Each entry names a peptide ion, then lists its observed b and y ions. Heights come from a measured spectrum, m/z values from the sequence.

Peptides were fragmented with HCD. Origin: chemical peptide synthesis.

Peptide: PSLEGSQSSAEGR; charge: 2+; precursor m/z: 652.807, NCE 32
175.119|4.8 y1
185.092|42.1 b2
232.140|15.4 y2
298.176|20.6 b3
361.183|4.1 y3
427.219|22.9 b4
432.220|6.5 y4
484.240|2.1 b5
519.252|13.4 y5
560.765|4.5 y11^2
571.272|3.0 b6
606.284|27.8 y6
699.331|2.3 b7
734.343|14.5 y7
821.375|20.8 y8
873.395|11.1 b9
878.396|100.0 y9
1007.439|66.6 y10
1120.523|31.8 y11
1207.555|40.4 y12

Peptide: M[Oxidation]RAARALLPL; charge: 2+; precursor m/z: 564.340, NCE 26
132.102|4.9 y1
229.155|100.0 y2
301.663|4.9 b5^2
337.182|5.5 b6^2
342.239|7.1 y3
393.724|9.8 b7^2
450.266|49.3 b8^2
498.792|9.1 b9^2
753.498|4.3 y7
824.535|12.2 y8
899.524|6.7 b8

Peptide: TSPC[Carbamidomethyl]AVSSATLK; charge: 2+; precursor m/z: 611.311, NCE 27
147.113|0.6 y1
189.087|3.4 b2
260.197|0.3 y2
361.245|0.3 y3
432.282|0.2 y4
446.170|0.4 b4
468.745|0.8 y9^2
517.271|100.0 y10^2
519.314|0.7 y5
560.787|2.5 y11^2
606.346|3.2 y6
616.276|0.3 b6
705.414|2.9 y7
776.451|4.8 y8
936.482|3.3 y9
1033.535|7.4 y10
1120.567|0.1 y11